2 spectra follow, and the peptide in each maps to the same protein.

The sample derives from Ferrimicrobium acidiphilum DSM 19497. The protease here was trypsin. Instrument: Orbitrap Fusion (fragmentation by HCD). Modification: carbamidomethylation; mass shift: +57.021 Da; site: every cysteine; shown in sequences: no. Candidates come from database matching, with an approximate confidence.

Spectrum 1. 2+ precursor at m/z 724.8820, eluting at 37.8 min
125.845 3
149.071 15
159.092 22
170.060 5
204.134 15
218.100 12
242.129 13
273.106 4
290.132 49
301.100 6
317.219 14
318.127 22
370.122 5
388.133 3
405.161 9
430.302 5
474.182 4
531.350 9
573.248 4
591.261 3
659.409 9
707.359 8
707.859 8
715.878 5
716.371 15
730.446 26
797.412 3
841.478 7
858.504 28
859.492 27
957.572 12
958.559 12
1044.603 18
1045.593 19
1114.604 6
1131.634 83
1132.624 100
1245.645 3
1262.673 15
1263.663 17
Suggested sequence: WMSSVQAQTILGK
Probability correct: 99%
Labelled peaks:
- y2+, 204.134
- y3+, 317.219
- y4+, 430.302
- y5+, 531.350
- y6+, 659.409
- y7+, 730.446
- y8+, 858.504
- y9+, 957.572
- y10+, 1044.603
- y11+, 1131.634
- y12+, 1262.673
- b2+, 318.127
- b3+, 405.161
- b5+, 591.261
- y8-NH3+, 841.478
- y11-NH3+, 1114.604
- b4-H2O+, 474.182
- b5-H2O+, 573.248
- a2+, 290.132
- precursor-H2O++, 715.878
- precursor-NH3++, 716.371
- imm. W, 159.092

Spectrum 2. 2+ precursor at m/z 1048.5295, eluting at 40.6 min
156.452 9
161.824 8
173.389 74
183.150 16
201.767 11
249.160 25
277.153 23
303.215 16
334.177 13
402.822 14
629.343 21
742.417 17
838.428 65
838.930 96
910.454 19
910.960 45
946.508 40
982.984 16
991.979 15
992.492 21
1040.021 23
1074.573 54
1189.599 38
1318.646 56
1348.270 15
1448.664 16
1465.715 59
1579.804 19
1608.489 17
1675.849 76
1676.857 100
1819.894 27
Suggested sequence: IYGSPLFEDQGFLYYRK
Probability correct: 99%
Labelled peaks:
- y2+, 303.215
- y4+, 629.343
- y5+, 742.417
- y7+, 946.508
- y8+, 1074.573
- y9+, 1189.599
- y10+, 1318.646
- y11+, 1465.715
- y13+, 1675.849
- y13++, 838.428
- y15+, 1819.894
- y15++, 910.454
- y16++, 991.979
- b2+, 277.153
- b3+, 334.177
- y11-NH3+, 1448.664
- y16-H2O++, 982.984
- a2+, 249.160
- precursor-NH3++, 1040.021
- y13++ isotope, 838.930
- y13+ isotope, 1676.857

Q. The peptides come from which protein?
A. Putative ABC transporter-binding protein (FEAC_27220, A0A0D8FQH5).

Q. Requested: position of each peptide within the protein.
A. IYGSPLFEDQGFLYYRK (156-172), WMSSVQAQTILGK (350-362).

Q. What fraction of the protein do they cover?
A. The protein has 445 residues and they cover 30 of them (7%).